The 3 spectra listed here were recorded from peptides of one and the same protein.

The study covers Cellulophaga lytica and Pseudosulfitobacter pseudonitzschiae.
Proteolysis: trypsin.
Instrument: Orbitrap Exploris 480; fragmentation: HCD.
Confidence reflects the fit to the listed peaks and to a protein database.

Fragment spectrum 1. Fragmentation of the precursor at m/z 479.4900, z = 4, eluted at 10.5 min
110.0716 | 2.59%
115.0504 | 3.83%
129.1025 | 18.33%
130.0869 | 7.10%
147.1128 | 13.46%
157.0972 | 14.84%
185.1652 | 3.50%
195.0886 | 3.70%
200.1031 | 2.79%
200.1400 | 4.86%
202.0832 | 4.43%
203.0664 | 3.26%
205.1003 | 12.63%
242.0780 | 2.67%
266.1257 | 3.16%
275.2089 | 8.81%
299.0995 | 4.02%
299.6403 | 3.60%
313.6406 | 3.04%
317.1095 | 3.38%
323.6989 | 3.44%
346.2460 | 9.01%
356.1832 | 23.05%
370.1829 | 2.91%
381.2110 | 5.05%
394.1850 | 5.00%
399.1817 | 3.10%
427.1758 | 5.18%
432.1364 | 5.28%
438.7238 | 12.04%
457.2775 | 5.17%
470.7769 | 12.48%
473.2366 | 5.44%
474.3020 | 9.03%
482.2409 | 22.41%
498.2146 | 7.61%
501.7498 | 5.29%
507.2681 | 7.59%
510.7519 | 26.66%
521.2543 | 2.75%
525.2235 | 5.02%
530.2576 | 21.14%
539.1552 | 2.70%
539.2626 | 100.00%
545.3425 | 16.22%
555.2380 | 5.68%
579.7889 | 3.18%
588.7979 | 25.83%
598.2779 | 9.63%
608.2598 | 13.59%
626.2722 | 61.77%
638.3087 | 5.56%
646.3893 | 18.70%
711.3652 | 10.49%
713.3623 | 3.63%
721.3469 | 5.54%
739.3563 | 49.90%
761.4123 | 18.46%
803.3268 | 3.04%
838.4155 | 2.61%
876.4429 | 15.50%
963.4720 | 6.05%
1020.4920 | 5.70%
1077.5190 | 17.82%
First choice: TMGHAGAIVGGSDDTAQAKK 0.99
Ions assigned: 110.0716 -> immonium H, 115.0504 -> int GG, 129.1025 -> y1-H2O, 130.0869 -> y1-NH3, 147.1128 -> y1, 157.0972 -> int VG, 195.0886 -> int GH, 200.1031 -> int AQ, 200.1400 -> int AK, 202.0832 -> int GGS, 203.0664 -> int SD, 205.1003 -> a2, 266.1257 -> int GHA, 275.2089 -> y2, 313.6406 -> b7^2+, 317.1095 -> int GGSD, 323.6989 -> y6^2+, 346.2460 -> y3, 370.1829 -> b8^2+, 381.2110 -> y7^2+, 399.1817 -> a4, 427.1758 -> b4, 438.7238 -> y8^2+, 457.2775 -> y4-NH3, 473.2366 -> y9-H2O^2+, 474.3020 -> y4, 482.2409 -> y9^2+, 498.2146 -> b5, 501.7498 -> y10-H2O^2+, 510.7519 -> y10^2+, 530.2576 -> y11-H2O^2+, 539.2626 -> y11^2+, 545.3425 -> y5, 555.2380 -> b6, 579.7889 -> y12-H2O^2+, 588.7979 -> y12^2+, 598.2779 -> a7, 608.2598 -> b7-H2O, 626.2722 -> b7, 646.3893 -> y6, 711.3652 -> a8, 721.3469 -> b8-H2O, 739.3563 -> b8, 761.4123 -> y7, 838.4155 -> b9, 876.4429 -> y8, 963.4720 -> y9, 1020.4920 -> y10, 1077.5190 -> y11

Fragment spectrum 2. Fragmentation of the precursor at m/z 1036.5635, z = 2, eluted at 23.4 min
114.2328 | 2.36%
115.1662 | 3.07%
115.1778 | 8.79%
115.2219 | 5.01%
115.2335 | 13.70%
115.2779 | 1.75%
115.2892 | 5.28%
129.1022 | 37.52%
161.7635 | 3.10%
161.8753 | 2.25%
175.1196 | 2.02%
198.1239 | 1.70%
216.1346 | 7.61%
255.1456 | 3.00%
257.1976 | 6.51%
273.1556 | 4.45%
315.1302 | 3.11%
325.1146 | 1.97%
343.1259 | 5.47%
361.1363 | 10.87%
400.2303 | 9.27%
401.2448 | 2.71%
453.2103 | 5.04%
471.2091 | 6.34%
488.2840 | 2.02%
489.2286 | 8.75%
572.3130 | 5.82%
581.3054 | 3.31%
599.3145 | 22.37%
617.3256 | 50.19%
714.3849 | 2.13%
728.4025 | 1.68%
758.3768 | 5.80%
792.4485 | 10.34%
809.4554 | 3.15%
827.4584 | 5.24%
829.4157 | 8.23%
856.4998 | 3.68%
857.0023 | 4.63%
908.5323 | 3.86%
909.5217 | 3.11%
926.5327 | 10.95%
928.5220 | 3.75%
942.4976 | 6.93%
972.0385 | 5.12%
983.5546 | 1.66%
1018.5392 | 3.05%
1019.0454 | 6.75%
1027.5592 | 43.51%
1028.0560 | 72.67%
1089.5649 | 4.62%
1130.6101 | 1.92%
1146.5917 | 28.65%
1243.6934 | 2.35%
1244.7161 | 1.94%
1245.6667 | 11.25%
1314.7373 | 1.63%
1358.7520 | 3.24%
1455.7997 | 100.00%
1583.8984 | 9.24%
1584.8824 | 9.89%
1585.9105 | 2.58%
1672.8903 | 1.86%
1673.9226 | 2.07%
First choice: ESGSKKPIVGFIAGETAPAGR 0.99
Ions assigned: 175.1196 -> y1, 198.1239 -> int SK-H2O, 216.1346 -> int SK, 255.1456 -> int GSK-H2O, 257.1976 -> int KK, 273.1556 -> int GSK, 343.1259 -> b4-H2O, 361.1363 -> b4, 400.2303 -> y4, 489.2286 -> b5, 572.3130 -> y6, 599.3145 -> b6-H2O, 617.3256 -> b6, 714.3849 -> b7, 728.4025 -> y15^2+, 758.3768 -> y8, 792.4485 -> y16^2+, 809.4554 -> b8-H2O, 827.4584 -> b8, 829.4157 -> y9, 856.4998 -> y17^2+, 857.0023 -> y17^2+ iso1, 908.5323 -> b9-H2O, 926.5327 -> b9, 928.5220 -> y19^2+, 942.4976 -> y10, 972.0385 -> y20^2+, 983.5546 -> b10, 1027.5592 -> prec-H2O^2+, 1028.0560 -> prec-NH3^2+, 1089.5649 -> y11, 1130.6101 -> b11, 1146.5917 -> y12, 1243.6934 -> b12, 1245.6667 -> y13, 1314.7373 -> b13, 1358.7520 -> y14, 1455.7997 -> y15, 1583.8984 -> y16, 1672.8903 -> b17

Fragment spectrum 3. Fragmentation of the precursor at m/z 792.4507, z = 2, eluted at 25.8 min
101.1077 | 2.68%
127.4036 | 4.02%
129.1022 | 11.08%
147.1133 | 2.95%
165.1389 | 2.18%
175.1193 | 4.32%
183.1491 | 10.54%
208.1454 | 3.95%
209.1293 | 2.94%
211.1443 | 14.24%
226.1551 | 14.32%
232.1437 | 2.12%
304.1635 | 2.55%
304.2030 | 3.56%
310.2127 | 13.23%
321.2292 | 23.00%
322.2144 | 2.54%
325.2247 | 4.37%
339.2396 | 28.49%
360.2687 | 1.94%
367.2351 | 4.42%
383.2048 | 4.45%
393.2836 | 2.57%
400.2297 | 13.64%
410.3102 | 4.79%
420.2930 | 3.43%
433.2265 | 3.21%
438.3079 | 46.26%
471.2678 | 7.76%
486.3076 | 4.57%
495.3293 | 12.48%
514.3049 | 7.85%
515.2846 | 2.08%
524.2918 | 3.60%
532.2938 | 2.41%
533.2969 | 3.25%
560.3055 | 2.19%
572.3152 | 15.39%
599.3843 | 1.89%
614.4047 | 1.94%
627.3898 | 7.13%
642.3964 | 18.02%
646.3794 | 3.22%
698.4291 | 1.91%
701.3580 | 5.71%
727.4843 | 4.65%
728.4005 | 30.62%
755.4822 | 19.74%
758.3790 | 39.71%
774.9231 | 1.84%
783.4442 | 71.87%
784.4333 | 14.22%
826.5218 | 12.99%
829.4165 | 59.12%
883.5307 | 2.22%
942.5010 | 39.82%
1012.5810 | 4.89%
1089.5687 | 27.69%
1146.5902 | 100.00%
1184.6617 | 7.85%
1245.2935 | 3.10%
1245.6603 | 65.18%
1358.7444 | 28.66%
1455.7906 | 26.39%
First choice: KPIVGFIAGETAPAGR 0.99
Ions assigned: 101.1077 -> a1, 175.1193 -> y1, 183.1491 -> int PI-CO, 208.1454 -> b2-H2O, 209.1293 -> b2-NH3, 211.1443 -> int PI, 226.1551 -> b2, 232.1437 -> y2, 304.1635 -> int VGF, 310.2127 -> int PIV, 321.2292 -> b3-H2O, 322.2144 -> b3-NH3, 339.2396 -> b3, 367.2351 -> int PIVG, 383.2048 -> y4-NH3, 400.2297 -> y4, 410.3102 -> a4, 420.2930 -> b4-H2O, 438.3079 -> b4, 471.2678 -> y5, 495.3293 -> b5, 514.3049 -> int PIVGF, 572.3152 -> y6, 614.4047 -> a6, 627.3898 -> int PIVGFI, 642.3964 -> b6, 701.3580 -> y7, 727.4843 -> a7, 728.4005 -> y15^2+, 755.4822 -> b7, 758.3790 -> y8, 783.4442 -> prec-H2O^2+, 826.5218 -> b8, 829.4165 -> y9, 942.5010 -> y10, 1012.5810 -> b10, 1089.5687 -> y11, 1146.5902 -> y12, 1184.6617 -> b12, 1245.6603 -> y13, 1358.7444 -> y14, 1455.7906 -> y15

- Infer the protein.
  Succinate--CoA ligase [ADP-forming] subunit alpha (sucD, F0RCP9, Cellulophaga lytica).

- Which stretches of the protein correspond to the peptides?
  ESGSKKPIVGFIAGETAPAGR (224-244), KPIVGFIAGETAPAGR (229-244), TMGHAGAIVGGSDDTAQAKK (245-264).

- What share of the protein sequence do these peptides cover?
  The sequence coverage is 41 of 290 residues, equal to 14%.